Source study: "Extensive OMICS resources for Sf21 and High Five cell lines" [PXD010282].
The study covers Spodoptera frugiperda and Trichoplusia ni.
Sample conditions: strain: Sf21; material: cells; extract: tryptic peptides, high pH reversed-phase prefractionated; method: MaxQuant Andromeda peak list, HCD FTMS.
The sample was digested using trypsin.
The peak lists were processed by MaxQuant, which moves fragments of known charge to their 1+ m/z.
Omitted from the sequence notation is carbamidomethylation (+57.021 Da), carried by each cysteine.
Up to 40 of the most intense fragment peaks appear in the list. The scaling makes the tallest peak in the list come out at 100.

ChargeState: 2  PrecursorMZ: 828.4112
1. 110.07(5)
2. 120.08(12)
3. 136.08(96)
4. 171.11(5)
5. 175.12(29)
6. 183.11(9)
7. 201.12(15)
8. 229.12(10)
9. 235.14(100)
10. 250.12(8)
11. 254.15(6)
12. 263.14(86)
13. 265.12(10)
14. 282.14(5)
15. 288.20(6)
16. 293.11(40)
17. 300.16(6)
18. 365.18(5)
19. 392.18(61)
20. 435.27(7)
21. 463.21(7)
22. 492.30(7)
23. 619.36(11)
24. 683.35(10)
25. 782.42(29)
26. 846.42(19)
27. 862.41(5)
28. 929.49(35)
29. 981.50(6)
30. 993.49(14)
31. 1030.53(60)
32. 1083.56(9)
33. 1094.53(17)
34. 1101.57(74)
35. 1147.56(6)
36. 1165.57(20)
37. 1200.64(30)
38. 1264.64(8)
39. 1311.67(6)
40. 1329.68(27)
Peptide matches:
* VYEVATFYTM[Oxidation]FIR - very high
Calculated monoisotopic mass: 1654.8065 Da
Error: +0.8 ppm
Explained intensity: 92%
Assignments: 175.12 [y1], 288.20 [y2], 435.27 [y3], 683.35 [y5], 846.42 [y6], 993.49 [y7], 1094.53 [y8], 1165.57 [y9], 1264.64 [y10], 263.14 [b2], 392.18 [b3], 619.36 [y5-CH4SO], 782.42 [y6-CH4SO], 929.49 [y7-CH4SO], 1030.53 [y8-CH4SO], 1101.57 [y9-CH4SO], 1147.56 [y9-H2O], 1200.64 [y10-CH4SO], 1329.68 [y11-CH4SO], 235.14 [a2], 171.11 [internal-VA], 201.12 [internal-EV-CO], 229.12 [internal-EV], 265.12 [internal-YT], 282.14 [internal-EVA-H2O], 293.11 [internal-YE], 300.16 [internal-EVA], 120.08 [F immonium], 136.08 [Y immonium]